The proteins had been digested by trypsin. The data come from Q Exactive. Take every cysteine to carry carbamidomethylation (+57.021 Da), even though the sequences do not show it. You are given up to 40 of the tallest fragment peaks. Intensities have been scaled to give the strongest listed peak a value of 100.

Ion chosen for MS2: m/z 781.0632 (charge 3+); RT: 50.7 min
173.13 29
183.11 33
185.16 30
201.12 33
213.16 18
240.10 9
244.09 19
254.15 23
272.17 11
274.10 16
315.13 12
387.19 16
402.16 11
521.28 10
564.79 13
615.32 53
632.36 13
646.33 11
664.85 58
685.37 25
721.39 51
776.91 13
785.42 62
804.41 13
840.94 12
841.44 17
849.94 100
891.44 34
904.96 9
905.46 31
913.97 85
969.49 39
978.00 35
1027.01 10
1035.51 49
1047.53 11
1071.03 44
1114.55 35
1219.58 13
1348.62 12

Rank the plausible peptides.
LSADQQEQLVTSGALDEAGRPR, 0.99

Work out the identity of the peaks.
a2 = 173.13, b2-H2O = 183.11, internal-LV-CO = 185.16, b2 = 201.12, internal-LV = 213.16, internal-DQ = 244.09, b3-H2O = 254.15, y2 = 272.17, internal-SAD = 274.10, internal-ADQ = 315.13, b4 = 387.19, internal-SADQ = 402.16, y10++ = 521.28, y11++ = 564.79, y12++ = 615.32, y13++ = 664.85, y6 = 685.37, y14++ = 721.39, y15-NH3++ = 776.91, y15++ = 785.42, y16-H2O++ = 840.94, y16-H2O++ isotope = 841.44, y16++ = 849.94, y17-H2O++ = 904.96, y17-NH3++ = 905.46, y17++ = 913.97, y18-NH3++ = 969.49, y18++ = 978.00, b20++ = 1035.51, y20++ = 1071.03, y21++ = 1114.55

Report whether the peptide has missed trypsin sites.
No missed cleavages.

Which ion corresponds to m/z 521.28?
m/z 521.28 is y10++: the last 10 residues (GALDEAGRPR), charge 2+.

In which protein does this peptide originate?
ATP-dependent 6-phosphofructokinase (pfkA, Q1CYM6), residues 227 to 248.